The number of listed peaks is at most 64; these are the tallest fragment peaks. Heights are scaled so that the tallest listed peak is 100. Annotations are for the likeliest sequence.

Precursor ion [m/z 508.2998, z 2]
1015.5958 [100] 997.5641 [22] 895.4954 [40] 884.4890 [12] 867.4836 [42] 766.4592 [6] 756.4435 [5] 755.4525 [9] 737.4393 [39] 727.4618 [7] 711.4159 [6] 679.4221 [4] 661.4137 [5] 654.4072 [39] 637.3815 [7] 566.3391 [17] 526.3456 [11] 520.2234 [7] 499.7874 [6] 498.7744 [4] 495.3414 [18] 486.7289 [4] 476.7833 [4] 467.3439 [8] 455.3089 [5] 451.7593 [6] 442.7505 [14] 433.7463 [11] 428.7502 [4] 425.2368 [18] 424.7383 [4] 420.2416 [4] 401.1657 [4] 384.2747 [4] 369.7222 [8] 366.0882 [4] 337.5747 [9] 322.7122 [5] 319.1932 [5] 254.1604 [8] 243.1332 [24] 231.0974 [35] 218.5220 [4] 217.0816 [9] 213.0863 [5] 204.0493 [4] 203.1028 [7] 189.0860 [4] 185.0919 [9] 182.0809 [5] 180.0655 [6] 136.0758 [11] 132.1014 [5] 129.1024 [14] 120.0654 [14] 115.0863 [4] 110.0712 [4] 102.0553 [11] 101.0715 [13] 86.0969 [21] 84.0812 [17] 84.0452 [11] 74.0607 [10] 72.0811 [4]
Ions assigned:
* 1015.5958 = precursor
* 654.4072 = b6
* 737.4393 = b7-H2O
* 243.1332 = y2-H2O
* 86.0969 = imm. L/I
* 84.0812 = imm. K-NH3
* 442.7505 = b8++
* 101.0715 = imm. Q
* 884.4890 = b8
* 102.0553 = imm. E
* 433.7463 = b8-H2O++
* 526.3456 = b5
* 84.0452 = imm. E-H2O
* 74.0607 = imm. T
* 755.4525 = b7
* 369.7222 = b7-NH3++
* 727.4618 = a7
* 637.3815 = b6-NH3
* 499.7874 = precursor-NH3++
* 455.3089 = b4
* 319.1932 = b6-NH3++
* 132.1014 = y1
* 72.0811 = imm. V
* 384.2747 = b3
Peptide: RVKAAQTEL (prob. 99%)
Mass error: +2.8 ppm | Share of listed intensity explained: 50% | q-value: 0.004 | Order taken from the database: R1-K3
Probably co-isolated: RPKLPSSET [z=2] - y1 120.0654, b2 254.1604, b4 495.3414, y5 520.2234, b6 679.4221, b7 766.4592, b8 895.4954

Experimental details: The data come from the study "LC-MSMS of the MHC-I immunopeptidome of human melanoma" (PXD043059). Sample: Homo sapiens. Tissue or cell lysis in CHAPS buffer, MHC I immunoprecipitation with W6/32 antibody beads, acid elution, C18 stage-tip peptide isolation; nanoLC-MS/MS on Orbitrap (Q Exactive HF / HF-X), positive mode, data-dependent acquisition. The sample: extract: MHC class I immunoprecipitated peptides. No protease digestion was performed before the peptides were measured.